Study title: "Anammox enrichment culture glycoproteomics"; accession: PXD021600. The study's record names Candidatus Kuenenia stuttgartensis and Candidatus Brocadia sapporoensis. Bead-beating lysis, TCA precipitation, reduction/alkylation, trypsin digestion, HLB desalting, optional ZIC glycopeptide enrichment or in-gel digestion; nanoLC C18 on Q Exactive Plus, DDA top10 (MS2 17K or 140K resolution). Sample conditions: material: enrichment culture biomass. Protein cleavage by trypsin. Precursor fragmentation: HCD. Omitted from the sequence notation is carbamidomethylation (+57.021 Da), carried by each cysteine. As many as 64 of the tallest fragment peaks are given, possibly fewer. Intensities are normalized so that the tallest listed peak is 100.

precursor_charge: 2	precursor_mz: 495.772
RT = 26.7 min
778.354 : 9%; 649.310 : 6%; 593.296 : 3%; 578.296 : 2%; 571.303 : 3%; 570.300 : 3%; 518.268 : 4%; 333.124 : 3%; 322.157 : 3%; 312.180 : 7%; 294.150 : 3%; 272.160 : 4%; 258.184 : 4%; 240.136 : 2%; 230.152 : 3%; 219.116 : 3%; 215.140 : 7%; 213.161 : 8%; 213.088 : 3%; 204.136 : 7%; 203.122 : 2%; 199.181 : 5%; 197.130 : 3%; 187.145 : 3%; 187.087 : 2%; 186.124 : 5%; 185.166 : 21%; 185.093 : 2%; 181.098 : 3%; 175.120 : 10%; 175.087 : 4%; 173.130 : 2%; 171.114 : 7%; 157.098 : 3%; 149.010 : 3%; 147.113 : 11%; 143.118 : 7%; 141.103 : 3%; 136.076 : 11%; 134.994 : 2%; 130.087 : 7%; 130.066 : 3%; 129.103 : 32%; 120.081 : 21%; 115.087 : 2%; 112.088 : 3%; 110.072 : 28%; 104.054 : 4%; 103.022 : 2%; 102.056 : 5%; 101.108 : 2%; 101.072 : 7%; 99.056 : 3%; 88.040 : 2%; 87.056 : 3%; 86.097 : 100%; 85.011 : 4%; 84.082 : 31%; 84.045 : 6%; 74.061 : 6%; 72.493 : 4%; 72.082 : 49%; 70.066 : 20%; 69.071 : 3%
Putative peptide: LGVQAVEM(+15.99)K
Confidence: fairly confident, 90%
PTMs: oxidation on M8; Monoisotopic mass: 989.5216 Da; Explained intensity: 51%; Order not fixed by the main ion series: L1-G2, V3-Q4, A5-E7
Fragment assignments: 147.113 -> y1, 294.150 -> y2, 593.296 -> y5, 171.114 -> b2, 129.103 -> y1-H2O, 130.087 -> y1-NH3, 230.152 -> y2-CH4SO, 143.118 -> a2, 72.082 -> imm V, 84.045 -> imm E-H2O, 84.082 -> imm K-NH3, 86.097 -> imm L/I, 101.072 -> imm Q, 101.108 -> imm K, 102.056 -> imm E, 104.054 -> imm M